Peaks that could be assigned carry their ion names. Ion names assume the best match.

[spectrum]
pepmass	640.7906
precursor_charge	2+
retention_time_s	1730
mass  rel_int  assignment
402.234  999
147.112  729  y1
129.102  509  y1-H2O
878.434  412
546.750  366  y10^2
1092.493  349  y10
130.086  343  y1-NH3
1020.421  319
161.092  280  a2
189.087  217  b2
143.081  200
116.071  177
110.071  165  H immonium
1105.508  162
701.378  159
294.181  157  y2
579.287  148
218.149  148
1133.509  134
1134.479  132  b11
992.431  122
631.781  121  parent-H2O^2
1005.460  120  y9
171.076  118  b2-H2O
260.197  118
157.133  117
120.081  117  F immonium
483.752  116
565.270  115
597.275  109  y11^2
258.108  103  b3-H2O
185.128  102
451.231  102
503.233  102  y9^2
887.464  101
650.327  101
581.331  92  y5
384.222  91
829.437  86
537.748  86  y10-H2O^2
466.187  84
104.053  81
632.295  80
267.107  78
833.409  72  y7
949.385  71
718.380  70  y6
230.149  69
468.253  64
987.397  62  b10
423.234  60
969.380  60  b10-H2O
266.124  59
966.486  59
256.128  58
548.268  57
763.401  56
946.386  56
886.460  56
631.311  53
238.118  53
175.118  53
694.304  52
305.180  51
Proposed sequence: STSGDDHSSLFK
Confidence in the match: 0.99
PTMs: none | Formula: C53H81N15O22 | Calculated monoisotopic mass: 1279.5681 Da | Backbone bonds with an ion: 8 of 11 | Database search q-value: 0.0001 | Observed mass: 1279.567 Da | Residues the ladder does not order: G4-D5, S8-L10

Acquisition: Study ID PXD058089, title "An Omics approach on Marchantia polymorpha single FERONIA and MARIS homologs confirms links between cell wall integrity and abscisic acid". organism=Marchantia polymorpha. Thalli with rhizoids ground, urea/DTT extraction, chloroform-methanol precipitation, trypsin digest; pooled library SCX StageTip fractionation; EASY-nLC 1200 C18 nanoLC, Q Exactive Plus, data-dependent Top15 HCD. Recorded for this sample: run type: fraction series; material: thallus with rhizoids; pooled conditions: Tak-1, Tak-2, Mpfer-1, Mpmri-1; extract: strong cation exchange fractionation; fraction: SCX fraction 7. Proteins were digested with trypsin. Instrument: Q Exactive Plus; fragmentation: HCD.